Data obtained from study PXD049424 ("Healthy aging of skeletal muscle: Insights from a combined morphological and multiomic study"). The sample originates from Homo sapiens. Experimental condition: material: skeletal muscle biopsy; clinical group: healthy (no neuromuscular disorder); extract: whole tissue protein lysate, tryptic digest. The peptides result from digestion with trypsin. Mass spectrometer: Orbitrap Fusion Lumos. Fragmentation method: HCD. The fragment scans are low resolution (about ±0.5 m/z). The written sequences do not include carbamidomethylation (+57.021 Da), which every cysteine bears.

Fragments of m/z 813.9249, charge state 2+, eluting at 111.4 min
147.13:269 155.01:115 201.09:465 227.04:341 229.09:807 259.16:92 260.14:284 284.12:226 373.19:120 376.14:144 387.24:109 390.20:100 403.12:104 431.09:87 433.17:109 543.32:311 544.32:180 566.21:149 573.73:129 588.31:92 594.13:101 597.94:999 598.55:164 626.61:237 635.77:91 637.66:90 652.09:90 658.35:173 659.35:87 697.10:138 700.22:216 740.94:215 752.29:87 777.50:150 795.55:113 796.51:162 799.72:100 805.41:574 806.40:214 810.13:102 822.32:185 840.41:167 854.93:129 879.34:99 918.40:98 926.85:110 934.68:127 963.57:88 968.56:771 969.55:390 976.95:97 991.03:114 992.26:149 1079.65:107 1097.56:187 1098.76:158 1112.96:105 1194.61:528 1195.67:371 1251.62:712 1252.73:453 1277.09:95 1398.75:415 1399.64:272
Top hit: VEFGPEYFDGLIIK
Est. probability: 99%
PTMs: none | Molecular formula: C79H115N15O22 | Error: +0.7 ppm | Cleavages seen: 11 of 13 | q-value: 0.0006 | Taxon: Homo sapiens | Precursor neutral mass: 1625.835 Da | Peptide ends: one end was not made by the enzyme
Identified fragments:
147.13 269 y1+
155.01 115 unassigned
201.09 465 a2+
227.04 341 unassigned
229.09 807 b2+
259.16 92 unassigned
260.14 284 y2+
284.12 226 unassigned
373.19 120 y3+
376.14 144 b3+
387.24 109 unassigned
390.20 100 unassigned
403.12 104 y7++
431.09 87 unassigned
433.17 109 b4+
543.32 311 y5+
544.32 180 unassigned
566.21 149 unassigned
573.73 129 unassigned
588.31 92 unassigned
594.13 101 unassigned
597.94 999 y10++
598.55 164 unassigned
626.61 237 unassigned
635.77 91 unassigned
637.66 90 unassigned
652.09 90 unassigned
658.35 173 y6+
659.35 87 unassigned
697.10 138 unassigned
700.22 216 unassigned
740.94 215 unassigned
752.29 87 unassigned
777.50 150 unassigned
795.55 113 unassigned
796.51 162 unassigned
799.72 100 unassigned
805.41 574 y7+
806.40 214 y7+ isotope
810.13 102 unassigned
822.32 185 b7+
840.41 167 unassigned
854.93 129 unassigned
879.34 99 unassigned
918.40 98 unassigned
926.85 110 unassigned
934.68 127 unassigned
963.57 88 unassigned
968.56 771 y8+
969.55 390 y8+ isotope
976.95 97 unassigned
991.03 114 unassigned
992.26 149 unassigned
1079.65 107 unassigned
1097.56 187 y9+
1098.76 158 y9+ isotope
1112.96 105 unassigned
1194.61 528 y10+
1195.67 371 y10+ isotope
1251.62 712 y11+
1252.73 453 y11+ isotope
1277.09 95 unassigned
1398.75 415 y12+
1399.64 272 y12+ isotope